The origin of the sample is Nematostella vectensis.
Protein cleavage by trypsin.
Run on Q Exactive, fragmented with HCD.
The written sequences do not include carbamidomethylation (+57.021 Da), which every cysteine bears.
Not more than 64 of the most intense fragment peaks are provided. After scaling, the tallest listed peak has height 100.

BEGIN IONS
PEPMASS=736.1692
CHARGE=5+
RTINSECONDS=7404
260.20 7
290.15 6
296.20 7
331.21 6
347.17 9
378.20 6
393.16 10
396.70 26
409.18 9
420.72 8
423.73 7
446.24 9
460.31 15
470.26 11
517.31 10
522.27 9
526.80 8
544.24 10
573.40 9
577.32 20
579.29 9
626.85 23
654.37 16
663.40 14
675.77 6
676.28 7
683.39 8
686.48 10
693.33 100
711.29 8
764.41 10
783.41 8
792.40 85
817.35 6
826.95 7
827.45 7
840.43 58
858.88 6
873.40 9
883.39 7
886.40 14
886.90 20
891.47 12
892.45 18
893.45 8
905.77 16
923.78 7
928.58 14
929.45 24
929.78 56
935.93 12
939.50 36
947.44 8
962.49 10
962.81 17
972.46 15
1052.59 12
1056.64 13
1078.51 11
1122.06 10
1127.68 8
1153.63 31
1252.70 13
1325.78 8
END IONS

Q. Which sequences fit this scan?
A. HVGDLGNVVAGDDGKACIDMTDALVTLVGEHSVVGR
Confidence: high, 99%

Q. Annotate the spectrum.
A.
- b6^2, 290.15
- y3, 331.21
- b7^2, 347.17
- b8^2, 396.70
- b4, 409.18
- y8^2, 420.72
- b9^2, 446.24
- y9^2, 470.26
- y5, 517.31
- b5, 522.27
- y10^2, 526.80
- y11^2, 577.32
- b6, 579.29
- y12^2, 626.85
- y6, 654.37
- y13^2, 683.39
- b7, 693.33
- a8, 764.41
- y7, 783.41
- b8, 792.40
- y16^2, 826.95
- y16^2 M+1, 827.45
- y8, 840.43
- b9, 891.47
- y26^3, 905.77
- y27^3, 929.45
- y27^3 M+1, 929.78
- y9, 939.50
- b19^2, 947.44
- y10, 1052.59
- y21^2, 1122.06
- y11, 1153.63
- y12, 1252.70
Probable co-eluting peptide: TIYTMASDPTAQNQILSLIK (3+), giving y2 260.20, b3 378.20, y4 460.31, y5 573.40, y6 686.48, b8 883.39, y8 928.58, y9 1056.64, y10 1127.68, y12 1325.78